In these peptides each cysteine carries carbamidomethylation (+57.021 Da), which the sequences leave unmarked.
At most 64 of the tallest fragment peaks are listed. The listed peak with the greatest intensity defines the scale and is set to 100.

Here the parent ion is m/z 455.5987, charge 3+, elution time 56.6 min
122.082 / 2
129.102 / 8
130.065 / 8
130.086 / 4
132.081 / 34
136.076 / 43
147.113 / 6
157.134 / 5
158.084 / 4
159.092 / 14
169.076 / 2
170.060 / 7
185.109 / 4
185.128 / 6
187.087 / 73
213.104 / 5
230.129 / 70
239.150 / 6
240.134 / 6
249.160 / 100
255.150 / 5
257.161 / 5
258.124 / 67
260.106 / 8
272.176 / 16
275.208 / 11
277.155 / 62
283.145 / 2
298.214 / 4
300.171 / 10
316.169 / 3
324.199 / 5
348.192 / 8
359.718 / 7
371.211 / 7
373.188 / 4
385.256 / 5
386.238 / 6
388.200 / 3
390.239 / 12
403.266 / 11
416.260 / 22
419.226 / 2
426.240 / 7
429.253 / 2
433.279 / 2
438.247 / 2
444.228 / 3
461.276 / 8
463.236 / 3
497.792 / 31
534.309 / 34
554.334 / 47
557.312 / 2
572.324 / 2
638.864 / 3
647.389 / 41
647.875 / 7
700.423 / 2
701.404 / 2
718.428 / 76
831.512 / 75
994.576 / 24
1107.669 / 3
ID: AWLYLALMQKK - 0.99
Chemical formula: C66H105N15O14S; Calculated mass: 1363.7686 Da; Mass error: +4.1 ppm; Intensity explained: 83%; Cleavages seen: 9 of 10; From protein: RUN and FYVE domain-containing protein 1 (RUFY1, Q96T51); Organism: Homo sapiens; Measured neutral mass: 1363.774 Da; Order not shown by the fragments: A1-W2
Annotated peaks:
- y1, 147.113
- y2, 275.208
- y3, 403.266
- y4, 534.309
- y5, 647.389
- y5(2+), 324.199
- y6, 718.428
- y6(2+), 359.718
- y7, 831.512
- y7(2+), 416.260
- y8, 994.576
- y8(2+), 497.792
- y9, 1107.669
- y9(2+), 554.334
- b2, 258.124
- b3, 371.211
- y1-H2O, 129.102
- y1-NH3, 130.086
- y3-H2O, 385.256
- y3-NH3, 386.238
- y6-NH3, 701.404
- y10-NH3(2+), 638.864
- a2, 230.129
- int LA-CO, 157.134
- int LA, 185.128
- int LY-CO, 249.160
- int QK, 257.161
- int MQ, 260.106
- int WL-CO, 272.176
- int LY, 277.155
- int LAL, 298.214
- int WL, 300.171
- int ALM, 316.169
- int YLA, 348.192
- int LMQ, 373.188
- int MQK, 388.200
- int LYL, 390.239
- int LALM, 429.253
- int ALMQ, 444.228
- int LYLA, 461.276
- int WLY, 463.236
- immonium Y, 136.076
- immonium W, 159.092

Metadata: The sample under study is from Homo sapiens. The peptides come from proteins digested with trypsin. Ions fragmented via HCD.